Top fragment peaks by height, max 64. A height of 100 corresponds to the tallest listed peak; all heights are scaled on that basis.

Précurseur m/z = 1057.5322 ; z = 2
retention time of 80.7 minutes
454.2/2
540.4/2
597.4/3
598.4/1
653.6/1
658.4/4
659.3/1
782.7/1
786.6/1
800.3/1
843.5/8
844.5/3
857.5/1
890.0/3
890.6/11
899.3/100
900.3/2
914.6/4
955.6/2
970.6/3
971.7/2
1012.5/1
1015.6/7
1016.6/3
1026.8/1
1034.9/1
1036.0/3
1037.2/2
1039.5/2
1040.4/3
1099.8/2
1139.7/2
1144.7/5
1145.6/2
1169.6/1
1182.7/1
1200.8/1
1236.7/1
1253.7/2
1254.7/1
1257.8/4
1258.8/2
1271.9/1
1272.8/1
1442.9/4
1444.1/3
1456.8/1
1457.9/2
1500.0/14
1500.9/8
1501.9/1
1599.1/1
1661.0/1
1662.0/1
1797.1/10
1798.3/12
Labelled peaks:
  454.2 y4+
  658.4 y6+ +GF
  843.5 y8+ +GQ
  914.6 y9+ +A
  1015.6 y10+ +T
  1144.7 y11+ +E
  1257.8 y12+ +L
  1442.9 y14+ +GQ
  1500.0 y15+ +G
  1797.1 y18+ +PTV
  899.3 y18++
  970.6 b9+
  1099.8 b10+ +E
  1200.8 b11+ +T
  1661.0 b16+
  597.4 b5-H2O+
  598.4 b5-H2O+ 13C
  659.3 y6+ 13C
  844.5 y8+ 13C
  971.7 b9+ 13C
  1016.6 y10+ 13C
  1145.6 y11+ 13C
  1258.8 y12+ 13C
  1444.1 y14+ 13C
  1500.9 y15+ 13C
Sequences that fit:
* [Carbamidomethyl]-FLPTVGGQLETAGQGFSYGK - 0.85
Calculated mass: 2113.0480 Da
Intensity explained: 74%
Bonds covered: 10 of 19
From protein: Myozenin-1 (Myoz1, Q9JK37)
Location: 90-109
Observed mass: 2113.050 Da
Order not fixed by the main ion series: F1-L2, P3-V5, G7-Q8, G13-Q14, G15-F16, S17-K20

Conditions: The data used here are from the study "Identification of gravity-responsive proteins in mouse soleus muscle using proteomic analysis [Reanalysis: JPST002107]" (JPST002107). This sample is of Mus musculus origin. Recorded for this sample: strain: C57BL/6J; material: soleus muscle; treatment: hypergravity. The digest was prepared with trypsin. Mass spectrometer: LTQ Orbitrap Elite. MS2 resolution: low (0.5 m/z tolerance).